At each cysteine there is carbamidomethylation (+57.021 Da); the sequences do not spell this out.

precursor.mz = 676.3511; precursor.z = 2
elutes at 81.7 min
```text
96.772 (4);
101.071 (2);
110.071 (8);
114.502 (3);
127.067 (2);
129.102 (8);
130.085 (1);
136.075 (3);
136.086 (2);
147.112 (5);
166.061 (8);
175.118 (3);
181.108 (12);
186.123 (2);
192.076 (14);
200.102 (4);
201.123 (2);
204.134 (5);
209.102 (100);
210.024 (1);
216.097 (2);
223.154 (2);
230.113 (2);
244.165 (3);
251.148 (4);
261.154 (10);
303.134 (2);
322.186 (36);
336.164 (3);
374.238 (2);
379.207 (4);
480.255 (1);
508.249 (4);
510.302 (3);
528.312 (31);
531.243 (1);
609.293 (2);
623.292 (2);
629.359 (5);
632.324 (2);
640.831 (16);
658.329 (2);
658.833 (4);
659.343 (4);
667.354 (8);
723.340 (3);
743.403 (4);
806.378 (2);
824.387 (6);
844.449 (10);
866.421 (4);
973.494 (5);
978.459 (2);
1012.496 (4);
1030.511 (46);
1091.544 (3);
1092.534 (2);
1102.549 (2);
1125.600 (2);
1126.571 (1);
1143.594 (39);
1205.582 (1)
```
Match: AHIGETNTPGLGGK
How sure: high, 99%
Also possible: n/a
Modified residues: none; Formula: C57H94N18O20; Precursor error: -1.1 ppm; Bonds covered: 12 of 13; Specificity: one end was not made by the enzyme
Fragment matches:
- Imm-H, 110.071
- y1-H2O, 129.102
- y1-NH3, 130.085
- y1, 147.112
- a2, 181.108
- y2-H2O, 186.123
- y2, 204.134
- b2, 209.102
- internal-TN, 216.097
- internal-HI-CO, 223.154
- internal-HI, 251.148
- y3, 261.154
- b3, 322.186
- y4, 374.238
- b4, 379.207
- a5, 480.255
- b5, 508.249
- y6, 528.312
- b6, 609.293
- y7, 629.359
- y13++, 640.831
- b7, 723.340
- y8, 743.403
- b8-H2O, 806.378
- b8, 824.387
- y9, 844.449
- y10, 973.494
- b10, 978.459
- y11-H2O, 1012.496
- y11, 1030.511
- b11, 1091.544
- y12-NH3, 1126.571
- y12, 1143.594
- b13, 1205.582

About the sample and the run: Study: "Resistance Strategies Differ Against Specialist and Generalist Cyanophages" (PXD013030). The sample: organism: Synechococcus; treatment: cyanophage infection. Proteins were proteolysed with trypsin. Precursors were fragmented using HCD; instrument: Q Exactive.